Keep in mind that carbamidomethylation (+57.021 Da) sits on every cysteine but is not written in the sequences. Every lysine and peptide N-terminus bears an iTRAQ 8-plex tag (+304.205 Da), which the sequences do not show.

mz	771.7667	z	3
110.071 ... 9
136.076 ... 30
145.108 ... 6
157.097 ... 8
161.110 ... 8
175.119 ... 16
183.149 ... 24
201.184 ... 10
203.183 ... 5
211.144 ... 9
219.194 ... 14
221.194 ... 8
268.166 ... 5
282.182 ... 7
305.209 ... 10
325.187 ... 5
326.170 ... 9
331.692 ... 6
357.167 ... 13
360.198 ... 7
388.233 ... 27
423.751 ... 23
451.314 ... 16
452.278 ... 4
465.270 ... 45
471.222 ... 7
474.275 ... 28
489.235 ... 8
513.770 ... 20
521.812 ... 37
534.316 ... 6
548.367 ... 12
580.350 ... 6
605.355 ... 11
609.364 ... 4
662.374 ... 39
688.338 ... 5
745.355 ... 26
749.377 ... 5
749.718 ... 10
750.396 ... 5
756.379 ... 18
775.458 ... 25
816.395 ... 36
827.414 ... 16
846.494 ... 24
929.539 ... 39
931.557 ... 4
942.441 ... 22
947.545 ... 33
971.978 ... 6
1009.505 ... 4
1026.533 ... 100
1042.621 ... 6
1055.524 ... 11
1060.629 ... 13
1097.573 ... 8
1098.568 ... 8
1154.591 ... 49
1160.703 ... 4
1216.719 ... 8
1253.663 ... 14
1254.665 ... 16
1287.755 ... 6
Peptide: GTAAGLATLVGAPIAGAQQ(deam)GGAR
Reliability: fair
Not ruled out: GTAAGLATLVGAPIAGAQ(deam)QGGAR [speculative]
Protein: J domain-containing protein (PTTT1_LOCUS42844, A0A8J9TB96)
Position in protein: 37-59
Species: Phaeodactylum tricornutum
Measured neutral mass: 2312.278 Da
Matched peaks (first sequence): internal-VG at 157.097, y1 at 175.119, internal-PI-CO at 183.149, internal-PI at 211.144, internal-API at 282.182, internal-VGAP at 325.187, y4 at 360.198, y5 at 489.235, y11++ at 513.770, b3 at 534.316, b4 at 605.355, b5 at 662.374, y7 at 688.338, y8 at 745.355, b6 at 775.458, y9 at 816.395, b7 at 846.494, b8-H2O at 929.539, b8 at 947.545, y11-NH3 at 1009.505, y11 at 1026.533, b9-H2O at 1042.621, b9 at 1060.629, y12 at 1097.573, y12 isotope at 1098.568, y13 at 1154.591, b11 at 1216.719, y14 at 1253.663, y14 isotope at 1254.665, b12 at 1287.755

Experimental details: Species: Phaeodactylum tricornutum. Experimental condition: material: cells. Enzyme: trypsin. Instrument = LTQ Orbitrap Velos.